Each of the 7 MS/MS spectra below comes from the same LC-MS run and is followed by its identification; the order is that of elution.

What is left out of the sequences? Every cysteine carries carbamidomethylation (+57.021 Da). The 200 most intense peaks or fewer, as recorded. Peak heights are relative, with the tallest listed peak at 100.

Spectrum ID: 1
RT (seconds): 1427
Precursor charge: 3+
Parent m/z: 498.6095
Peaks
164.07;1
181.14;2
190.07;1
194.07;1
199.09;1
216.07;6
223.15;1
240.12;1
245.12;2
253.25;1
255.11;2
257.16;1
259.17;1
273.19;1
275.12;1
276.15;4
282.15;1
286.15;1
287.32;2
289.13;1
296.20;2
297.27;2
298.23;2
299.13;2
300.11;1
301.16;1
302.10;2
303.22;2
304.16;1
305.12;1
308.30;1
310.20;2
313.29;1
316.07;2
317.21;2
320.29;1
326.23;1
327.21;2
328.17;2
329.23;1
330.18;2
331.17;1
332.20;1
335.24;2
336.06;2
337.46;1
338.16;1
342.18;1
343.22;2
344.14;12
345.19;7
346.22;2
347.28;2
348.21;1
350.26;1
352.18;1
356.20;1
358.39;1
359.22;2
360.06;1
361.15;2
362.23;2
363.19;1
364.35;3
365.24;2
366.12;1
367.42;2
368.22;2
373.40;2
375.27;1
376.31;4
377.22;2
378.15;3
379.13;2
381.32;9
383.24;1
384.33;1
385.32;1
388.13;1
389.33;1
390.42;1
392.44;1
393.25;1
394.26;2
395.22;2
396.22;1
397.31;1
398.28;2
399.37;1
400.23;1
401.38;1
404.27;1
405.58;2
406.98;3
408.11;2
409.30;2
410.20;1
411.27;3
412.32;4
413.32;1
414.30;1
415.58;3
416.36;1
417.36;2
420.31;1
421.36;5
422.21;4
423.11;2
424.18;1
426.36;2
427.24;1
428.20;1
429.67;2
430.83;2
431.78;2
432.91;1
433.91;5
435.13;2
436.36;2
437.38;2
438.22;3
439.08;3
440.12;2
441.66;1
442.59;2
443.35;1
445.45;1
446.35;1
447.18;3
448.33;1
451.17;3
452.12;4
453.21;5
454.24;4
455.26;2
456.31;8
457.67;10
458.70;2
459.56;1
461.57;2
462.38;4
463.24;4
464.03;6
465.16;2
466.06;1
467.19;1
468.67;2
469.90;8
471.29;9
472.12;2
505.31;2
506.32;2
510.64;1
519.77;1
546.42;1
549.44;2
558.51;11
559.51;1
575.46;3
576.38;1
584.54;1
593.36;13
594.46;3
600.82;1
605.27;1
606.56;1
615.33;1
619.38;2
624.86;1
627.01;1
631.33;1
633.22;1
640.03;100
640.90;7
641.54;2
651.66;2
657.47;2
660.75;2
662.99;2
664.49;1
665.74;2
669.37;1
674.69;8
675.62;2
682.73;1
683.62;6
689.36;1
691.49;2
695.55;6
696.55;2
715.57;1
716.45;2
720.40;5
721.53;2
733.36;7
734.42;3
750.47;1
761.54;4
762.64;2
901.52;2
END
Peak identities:
381.32	y7++
456.31	y4
506.32	b4
593.36	y5
594.46	y5 isotope
619.38	b5
674.69	b12++ or y12-H2O++
733.36	b6
734.42	b6 isotope
761.54	y7
762.64	y7 isotope
901.52	b8
What it could be:
1. KTM(ox)EINPAHPIVK | 0.99
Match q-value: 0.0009 | Neutral mass: 1492.807 Da | Stretches of unproven order: K1-E4, P7-A8, P10-K13

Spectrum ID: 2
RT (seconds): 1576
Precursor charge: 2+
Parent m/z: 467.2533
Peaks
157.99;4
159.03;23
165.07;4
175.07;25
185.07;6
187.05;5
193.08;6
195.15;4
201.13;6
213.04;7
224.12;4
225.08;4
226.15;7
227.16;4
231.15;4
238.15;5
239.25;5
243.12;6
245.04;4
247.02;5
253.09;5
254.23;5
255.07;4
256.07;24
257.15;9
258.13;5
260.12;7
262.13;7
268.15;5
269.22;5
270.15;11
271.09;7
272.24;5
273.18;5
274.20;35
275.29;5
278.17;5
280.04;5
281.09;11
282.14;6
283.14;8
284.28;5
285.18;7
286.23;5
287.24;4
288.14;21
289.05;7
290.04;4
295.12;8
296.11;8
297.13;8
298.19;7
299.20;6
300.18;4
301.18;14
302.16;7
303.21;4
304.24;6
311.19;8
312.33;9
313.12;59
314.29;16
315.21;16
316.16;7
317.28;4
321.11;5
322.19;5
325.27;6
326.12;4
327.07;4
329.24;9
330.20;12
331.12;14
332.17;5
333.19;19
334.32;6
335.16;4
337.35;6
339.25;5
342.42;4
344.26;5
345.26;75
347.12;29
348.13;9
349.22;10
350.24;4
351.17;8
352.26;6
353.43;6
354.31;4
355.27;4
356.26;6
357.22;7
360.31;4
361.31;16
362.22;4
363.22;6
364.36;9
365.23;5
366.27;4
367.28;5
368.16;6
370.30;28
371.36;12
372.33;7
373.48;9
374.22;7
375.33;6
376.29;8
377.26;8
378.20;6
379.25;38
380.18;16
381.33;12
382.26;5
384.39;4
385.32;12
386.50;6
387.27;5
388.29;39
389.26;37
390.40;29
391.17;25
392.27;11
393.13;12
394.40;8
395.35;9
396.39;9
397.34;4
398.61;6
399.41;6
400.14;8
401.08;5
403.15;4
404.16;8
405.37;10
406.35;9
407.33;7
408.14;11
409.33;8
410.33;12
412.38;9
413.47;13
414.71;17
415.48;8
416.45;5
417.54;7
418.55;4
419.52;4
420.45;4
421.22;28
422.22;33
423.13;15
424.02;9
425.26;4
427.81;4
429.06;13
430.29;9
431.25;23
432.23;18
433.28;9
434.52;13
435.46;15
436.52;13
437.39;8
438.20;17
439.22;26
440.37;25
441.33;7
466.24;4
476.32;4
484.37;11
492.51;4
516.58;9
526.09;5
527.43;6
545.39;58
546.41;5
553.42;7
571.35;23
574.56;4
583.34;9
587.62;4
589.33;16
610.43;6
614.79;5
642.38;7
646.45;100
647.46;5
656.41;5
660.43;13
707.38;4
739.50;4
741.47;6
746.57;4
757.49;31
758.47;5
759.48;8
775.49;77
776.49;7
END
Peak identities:
159.03	b2
175.07	y1
260.12	a3
270.15	b3-H2O
274.20	y2
288.14	b3
345.26	y3
388.29	y7++
476.32	b5
545.39	y5
546.41	y5 isotope
589.33	b6
642.38	b7-H2O
646.45	y6
647.46	y6 isotope
660.43	b7
759.48	b8
775.49	y7
776.49	y7 isotope
What it could be:
1. SAETSLAVR | 0.99
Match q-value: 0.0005 | Neutral mass: 932.492 Da | Stretches of unproven order: S1-A2

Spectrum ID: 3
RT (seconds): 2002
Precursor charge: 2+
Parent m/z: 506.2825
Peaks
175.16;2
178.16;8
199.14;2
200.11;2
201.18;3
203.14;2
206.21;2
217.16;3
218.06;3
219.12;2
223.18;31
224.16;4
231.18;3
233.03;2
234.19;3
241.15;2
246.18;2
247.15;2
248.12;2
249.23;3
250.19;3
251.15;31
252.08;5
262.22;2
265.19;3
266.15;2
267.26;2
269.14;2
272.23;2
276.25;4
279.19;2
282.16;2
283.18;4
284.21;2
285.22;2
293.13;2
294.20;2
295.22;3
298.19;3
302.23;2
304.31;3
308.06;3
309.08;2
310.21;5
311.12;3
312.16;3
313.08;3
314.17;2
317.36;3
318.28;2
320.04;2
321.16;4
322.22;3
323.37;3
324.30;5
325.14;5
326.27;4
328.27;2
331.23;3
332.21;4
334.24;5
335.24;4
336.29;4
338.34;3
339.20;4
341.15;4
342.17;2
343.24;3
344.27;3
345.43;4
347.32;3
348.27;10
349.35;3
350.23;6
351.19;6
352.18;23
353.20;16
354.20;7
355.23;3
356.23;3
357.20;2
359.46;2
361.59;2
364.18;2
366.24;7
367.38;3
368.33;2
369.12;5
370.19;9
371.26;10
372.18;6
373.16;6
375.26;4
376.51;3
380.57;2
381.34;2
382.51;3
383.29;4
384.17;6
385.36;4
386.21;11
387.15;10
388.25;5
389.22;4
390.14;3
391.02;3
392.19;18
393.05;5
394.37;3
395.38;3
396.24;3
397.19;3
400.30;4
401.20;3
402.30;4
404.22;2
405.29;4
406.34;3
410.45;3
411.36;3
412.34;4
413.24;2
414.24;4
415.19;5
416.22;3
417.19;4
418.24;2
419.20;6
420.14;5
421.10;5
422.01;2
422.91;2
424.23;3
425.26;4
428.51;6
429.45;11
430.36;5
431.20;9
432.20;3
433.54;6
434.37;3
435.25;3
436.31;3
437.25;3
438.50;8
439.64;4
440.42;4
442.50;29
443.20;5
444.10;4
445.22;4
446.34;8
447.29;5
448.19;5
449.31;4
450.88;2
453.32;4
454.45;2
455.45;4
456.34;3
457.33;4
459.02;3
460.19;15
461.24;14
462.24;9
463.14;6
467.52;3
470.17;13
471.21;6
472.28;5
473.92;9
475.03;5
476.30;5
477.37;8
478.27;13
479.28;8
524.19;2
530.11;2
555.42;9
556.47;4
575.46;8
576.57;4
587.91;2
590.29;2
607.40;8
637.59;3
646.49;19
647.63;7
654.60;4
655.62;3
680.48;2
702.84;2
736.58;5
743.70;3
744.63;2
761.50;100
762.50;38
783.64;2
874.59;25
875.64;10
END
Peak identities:
175.16	y1
223.18	a2
251.15	b2
262.22	y2
348.27	b3-H2O
375.26	y3
575.46	y5
576.57	y5 isotope
646.49	y6
647.63	y6 isotope
761.50	y7
762.50	y7 isotope
874.59	y8
875.64	y8 isotope
What it could be:
1. HIDASLLSR | 0.98
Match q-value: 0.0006 | Neutral mass: 1010.550 Da | Stretches of unproven order: S5-L6

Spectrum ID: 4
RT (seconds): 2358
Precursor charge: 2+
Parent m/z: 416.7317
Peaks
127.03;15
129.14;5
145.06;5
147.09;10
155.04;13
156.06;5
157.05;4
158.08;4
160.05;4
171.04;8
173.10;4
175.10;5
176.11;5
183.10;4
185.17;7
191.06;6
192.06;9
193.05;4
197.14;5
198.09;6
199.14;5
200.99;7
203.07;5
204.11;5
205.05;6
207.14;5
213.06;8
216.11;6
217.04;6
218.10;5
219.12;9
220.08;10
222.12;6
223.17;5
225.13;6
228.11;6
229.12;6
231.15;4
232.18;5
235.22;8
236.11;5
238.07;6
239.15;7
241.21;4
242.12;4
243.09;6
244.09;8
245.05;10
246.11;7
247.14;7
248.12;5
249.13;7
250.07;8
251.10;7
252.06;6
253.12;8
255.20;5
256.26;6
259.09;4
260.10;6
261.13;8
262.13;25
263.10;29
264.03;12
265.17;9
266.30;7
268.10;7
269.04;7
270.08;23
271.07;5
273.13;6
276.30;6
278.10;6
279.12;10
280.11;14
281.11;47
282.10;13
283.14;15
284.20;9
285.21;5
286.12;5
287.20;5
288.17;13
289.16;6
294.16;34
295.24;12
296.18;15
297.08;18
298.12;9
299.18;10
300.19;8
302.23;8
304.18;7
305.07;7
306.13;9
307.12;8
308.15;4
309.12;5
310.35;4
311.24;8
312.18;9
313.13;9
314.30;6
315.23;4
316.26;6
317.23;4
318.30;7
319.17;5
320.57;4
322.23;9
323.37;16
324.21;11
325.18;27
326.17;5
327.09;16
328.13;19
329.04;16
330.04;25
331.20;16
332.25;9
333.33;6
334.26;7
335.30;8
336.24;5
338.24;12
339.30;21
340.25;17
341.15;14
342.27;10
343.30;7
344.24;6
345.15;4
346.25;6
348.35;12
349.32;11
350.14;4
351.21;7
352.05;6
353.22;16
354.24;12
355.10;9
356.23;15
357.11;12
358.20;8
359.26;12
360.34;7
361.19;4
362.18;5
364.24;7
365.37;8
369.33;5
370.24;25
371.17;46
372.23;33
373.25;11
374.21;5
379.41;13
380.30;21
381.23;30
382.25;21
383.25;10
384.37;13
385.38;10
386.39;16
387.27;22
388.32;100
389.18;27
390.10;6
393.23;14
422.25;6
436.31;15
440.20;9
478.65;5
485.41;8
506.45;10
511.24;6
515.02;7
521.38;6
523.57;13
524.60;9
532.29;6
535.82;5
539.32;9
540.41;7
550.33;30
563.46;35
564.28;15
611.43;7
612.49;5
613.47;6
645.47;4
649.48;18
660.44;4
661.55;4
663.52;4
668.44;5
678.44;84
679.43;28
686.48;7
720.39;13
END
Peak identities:
127.03	a2
147.09	y1
155.04	b2
270.08	b3
294.16	y2
327.09	b4
388.32	y7++
393.23	y3
440.20	b5
506.45	y4
539.32	b6
563.46	y5
564.28	y5 isotope
678.44	y6
679.43	y6 isotope
What it could be:
1. GPDGLVFK | 0.99
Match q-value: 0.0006 | Neutral mass: 831.449 Da | Stretches of unproven order: none

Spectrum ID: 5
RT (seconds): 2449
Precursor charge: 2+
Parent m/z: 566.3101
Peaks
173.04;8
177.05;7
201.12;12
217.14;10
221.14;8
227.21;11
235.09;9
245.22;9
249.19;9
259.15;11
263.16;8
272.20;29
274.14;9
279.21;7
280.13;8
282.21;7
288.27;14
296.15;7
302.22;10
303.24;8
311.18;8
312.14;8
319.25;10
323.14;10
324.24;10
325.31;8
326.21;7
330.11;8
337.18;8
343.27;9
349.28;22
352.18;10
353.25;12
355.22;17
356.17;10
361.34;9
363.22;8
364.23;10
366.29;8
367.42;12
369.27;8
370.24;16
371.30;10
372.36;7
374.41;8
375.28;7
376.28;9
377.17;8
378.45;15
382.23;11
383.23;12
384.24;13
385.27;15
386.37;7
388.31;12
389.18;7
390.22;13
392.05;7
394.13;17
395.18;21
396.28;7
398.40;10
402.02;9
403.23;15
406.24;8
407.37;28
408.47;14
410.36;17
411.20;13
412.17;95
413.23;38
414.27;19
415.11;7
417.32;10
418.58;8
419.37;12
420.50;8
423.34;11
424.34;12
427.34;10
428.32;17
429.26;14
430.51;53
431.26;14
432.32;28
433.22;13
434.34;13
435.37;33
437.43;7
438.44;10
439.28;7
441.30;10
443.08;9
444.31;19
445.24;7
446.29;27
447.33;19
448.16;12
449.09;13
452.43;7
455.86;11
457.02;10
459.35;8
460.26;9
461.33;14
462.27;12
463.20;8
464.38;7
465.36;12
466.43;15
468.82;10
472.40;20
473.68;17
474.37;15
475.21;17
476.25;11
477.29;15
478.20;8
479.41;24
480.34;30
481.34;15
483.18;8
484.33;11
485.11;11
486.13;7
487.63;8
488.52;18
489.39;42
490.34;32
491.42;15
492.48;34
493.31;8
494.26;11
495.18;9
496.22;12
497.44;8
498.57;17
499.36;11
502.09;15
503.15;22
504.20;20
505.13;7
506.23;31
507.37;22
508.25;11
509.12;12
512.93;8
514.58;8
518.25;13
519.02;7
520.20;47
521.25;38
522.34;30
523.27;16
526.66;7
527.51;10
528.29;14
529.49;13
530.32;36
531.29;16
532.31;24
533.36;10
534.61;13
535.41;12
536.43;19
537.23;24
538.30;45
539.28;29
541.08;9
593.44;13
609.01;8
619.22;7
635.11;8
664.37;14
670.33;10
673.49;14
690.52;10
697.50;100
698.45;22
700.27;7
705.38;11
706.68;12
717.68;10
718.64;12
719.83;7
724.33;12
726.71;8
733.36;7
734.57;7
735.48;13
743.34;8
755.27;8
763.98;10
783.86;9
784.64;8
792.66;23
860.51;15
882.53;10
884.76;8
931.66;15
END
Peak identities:
201.12	b2
272.20	b3 or y2
385.27	y3
435.37	b4
532.31	b5
533.36	b5 isotope
697.50	y6
698.45	y6 isotope
860.51	y7 or b8
What it could be:
1. SLAYPSQLPR | 0.90
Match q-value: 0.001 | Neutral mass: 1130.606 Da | Stretches of unproven order: S1-L2, A3-Y4, S6-Q7, L8-R10

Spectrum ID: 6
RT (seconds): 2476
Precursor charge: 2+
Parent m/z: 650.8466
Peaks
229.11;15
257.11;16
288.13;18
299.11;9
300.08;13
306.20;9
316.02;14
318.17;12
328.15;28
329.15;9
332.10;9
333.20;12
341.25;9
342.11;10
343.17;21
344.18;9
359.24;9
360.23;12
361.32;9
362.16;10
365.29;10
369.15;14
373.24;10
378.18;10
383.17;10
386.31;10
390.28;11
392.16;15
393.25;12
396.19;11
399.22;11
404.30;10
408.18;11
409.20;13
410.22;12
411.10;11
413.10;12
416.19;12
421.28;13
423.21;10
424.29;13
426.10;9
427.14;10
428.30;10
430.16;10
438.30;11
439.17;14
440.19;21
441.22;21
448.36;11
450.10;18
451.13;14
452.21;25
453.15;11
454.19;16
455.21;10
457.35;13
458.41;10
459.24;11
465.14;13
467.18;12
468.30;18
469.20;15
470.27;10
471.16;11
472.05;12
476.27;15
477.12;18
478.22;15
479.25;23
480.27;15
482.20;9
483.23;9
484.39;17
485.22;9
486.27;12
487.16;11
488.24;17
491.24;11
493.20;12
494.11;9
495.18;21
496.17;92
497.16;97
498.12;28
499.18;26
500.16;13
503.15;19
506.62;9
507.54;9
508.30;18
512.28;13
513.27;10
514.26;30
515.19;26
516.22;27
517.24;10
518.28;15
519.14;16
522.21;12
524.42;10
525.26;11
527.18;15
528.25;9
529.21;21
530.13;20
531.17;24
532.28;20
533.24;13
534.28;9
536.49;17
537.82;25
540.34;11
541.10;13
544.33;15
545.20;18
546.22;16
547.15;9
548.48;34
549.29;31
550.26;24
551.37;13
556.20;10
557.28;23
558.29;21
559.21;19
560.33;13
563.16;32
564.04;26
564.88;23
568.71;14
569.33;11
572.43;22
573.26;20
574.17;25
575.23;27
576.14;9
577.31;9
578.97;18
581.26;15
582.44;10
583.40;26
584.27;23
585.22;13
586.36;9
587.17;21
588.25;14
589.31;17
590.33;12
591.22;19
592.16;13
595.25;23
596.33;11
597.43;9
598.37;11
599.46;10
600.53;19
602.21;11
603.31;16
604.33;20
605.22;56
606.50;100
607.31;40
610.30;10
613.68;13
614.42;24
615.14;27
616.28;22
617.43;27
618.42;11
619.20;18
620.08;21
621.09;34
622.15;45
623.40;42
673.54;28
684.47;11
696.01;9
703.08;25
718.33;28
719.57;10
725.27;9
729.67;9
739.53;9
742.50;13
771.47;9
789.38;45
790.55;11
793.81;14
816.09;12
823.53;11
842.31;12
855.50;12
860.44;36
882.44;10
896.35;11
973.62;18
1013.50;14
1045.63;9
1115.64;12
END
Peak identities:
229.11	a3
257.11	b3
288.13	y2
328.15	b4
341.25	y3-H2O
359.24	y3
423.21	b5-H2O
441.22	b5
488.24	y4
512.28	b6
583.40	b7
718.33	y6
789.38	y7
790.55	y7 isotope
860.44	y8
1013.50	b11
1115.64	y11
What it could be:
1. NAAAIAATEEALR | 0.99
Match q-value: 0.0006 | Neutral mass: 1299.679 Da | Stretches of unproven order: N1-A2, T8-E9, L12-R13

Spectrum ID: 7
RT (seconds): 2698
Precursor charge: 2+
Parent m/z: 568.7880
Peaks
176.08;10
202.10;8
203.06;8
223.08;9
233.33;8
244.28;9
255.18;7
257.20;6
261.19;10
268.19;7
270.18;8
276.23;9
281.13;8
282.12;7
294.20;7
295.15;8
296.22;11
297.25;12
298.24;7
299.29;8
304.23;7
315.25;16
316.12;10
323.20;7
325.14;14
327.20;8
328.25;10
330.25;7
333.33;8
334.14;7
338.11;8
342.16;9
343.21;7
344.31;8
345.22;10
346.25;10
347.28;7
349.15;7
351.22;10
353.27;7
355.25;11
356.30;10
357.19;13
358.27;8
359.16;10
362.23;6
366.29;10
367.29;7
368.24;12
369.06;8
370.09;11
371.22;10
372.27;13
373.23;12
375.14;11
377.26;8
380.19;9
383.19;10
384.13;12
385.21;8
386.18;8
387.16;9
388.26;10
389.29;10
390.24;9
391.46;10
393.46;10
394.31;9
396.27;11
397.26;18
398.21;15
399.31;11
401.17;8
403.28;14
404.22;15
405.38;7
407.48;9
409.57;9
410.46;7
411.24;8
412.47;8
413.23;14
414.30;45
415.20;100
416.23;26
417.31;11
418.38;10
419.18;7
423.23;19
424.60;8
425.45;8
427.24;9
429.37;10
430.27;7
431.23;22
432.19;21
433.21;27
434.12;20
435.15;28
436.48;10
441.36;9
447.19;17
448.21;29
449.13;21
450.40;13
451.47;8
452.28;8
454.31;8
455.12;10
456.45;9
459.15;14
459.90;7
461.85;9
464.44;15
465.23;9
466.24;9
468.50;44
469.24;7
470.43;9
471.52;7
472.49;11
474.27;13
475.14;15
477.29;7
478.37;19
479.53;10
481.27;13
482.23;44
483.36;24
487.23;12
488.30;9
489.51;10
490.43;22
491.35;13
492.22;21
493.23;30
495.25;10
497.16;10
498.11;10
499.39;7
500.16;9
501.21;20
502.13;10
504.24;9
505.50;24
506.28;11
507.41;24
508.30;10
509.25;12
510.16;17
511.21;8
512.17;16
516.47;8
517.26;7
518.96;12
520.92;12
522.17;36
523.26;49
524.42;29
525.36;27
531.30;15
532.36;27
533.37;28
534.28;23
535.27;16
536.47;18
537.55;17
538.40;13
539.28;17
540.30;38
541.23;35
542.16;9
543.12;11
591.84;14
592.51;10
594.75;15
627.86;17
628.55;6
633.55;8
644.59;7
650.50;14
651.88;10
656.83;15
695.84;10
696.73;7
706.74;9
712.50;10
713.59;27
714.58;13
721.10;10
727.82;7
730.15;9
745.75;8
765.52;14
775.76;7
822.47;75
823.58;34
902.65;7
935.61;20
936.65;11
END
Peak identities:
202.10	b2
276.23	y2
297.25	b3-H2O
315.25	b3
344.31	a4
355.25	b4-NH3
372.27	b4
423.23	y3
468.50	y8++
469.24	b5-H2O
487.23	b5
650.50	y5
765.52	y6
822.47	y7
823.58	y7 isotope
935.61	y8
936.65	y8 isotope
What it could be:
1. NSLGDNLFTR | 0.90
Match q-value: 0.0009 | Neutral mass: 1135.561 Da | Stretches of unproven order: N1-S2, N6-L7, T9-R10

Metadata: The sample comes from Trypanosoma cruzi Dm28c. The study looks for protein interactors of the mRNA export factors TcSub2 and TceIF4AIII in Trypanosoma cruzi, to find new parts of the trypanosome mRNA maturation and export machinery. Each bait purification is paired with a wild-type control purification. Sample details: strain: Dm28c; genotype: wild type. Digestion of the proteins employed trypsin. Which instrument? LTQ Orbitrap XL ETD. Fragment masses are of low resolution, good to about 0.5 m/z.